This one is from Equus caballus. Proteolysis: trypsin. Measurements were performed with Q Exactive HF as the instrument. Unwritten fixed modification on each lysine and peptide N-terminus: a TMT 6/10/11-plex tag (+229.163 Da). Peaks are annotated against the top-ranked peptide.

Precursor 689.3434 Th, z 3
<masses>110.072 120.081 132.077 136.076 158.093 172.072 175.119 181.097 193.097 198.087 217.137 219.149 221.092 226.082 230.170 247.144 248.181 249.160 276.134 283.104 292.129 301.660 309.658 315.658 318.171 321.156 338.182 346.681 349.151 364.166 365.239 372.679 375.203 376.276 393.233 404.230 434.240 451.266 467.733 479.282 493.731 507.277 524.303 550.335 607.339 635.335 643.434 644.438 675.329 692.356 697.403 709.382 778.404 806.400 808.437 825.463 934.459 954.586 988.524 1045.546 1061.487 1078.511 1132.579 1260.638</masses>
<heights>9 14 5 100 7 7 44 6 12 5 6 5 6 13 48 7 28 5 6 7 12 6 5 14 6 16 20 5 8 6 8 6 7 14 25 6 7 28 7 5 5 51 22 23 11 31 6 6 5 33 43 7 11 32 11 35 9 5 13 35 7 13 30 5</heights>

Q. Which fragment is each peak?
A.
175.119 → y(1) +R
338.182 → y(2) +Y
451.266 → y(3) +L
550.335 → y(4) +V
697.403 → y(5) +F
825.463 → y(6) +Q
988.524 → y(7) +Y
1045.546 → y(8) +G
1132.579 → y(9) +S
1260.638 → y(10) +Q
393.233 → b(1) +Y
507.277 → b(2) +N
635.335 → b(3) +Q
692.356 → b(4) +G
806.400 → b(5) +N
934.459 → b(6) +Q
1078.511 → b(8) +SG
158.093 → y(1)-17
321.156 → y(2)-17
434.240 → y(3)-17
808.437 → y(6)-17
675.329 → b(4)-17
1061.487 → b(8)-17
365.239 → a(1)
479.282 → a(2)
607.339 → a(3)
778.404 → a(5)
172.072 → int GN
193.097 → int GY-28
219.149 → int FV-28
221.092 → int GY
247.144 → int FV
276.134 → int QF
292.129 → int YQ
349.151 → int GYQ
375.203 → int QFV
120.081 → immonium F
136.076 → immonium Y
230.170 → whole tag

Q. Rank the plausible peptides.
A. YNQGNQSGYQFVLYR (0.99)

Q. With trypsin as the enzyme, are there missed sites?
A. No missed cleavages.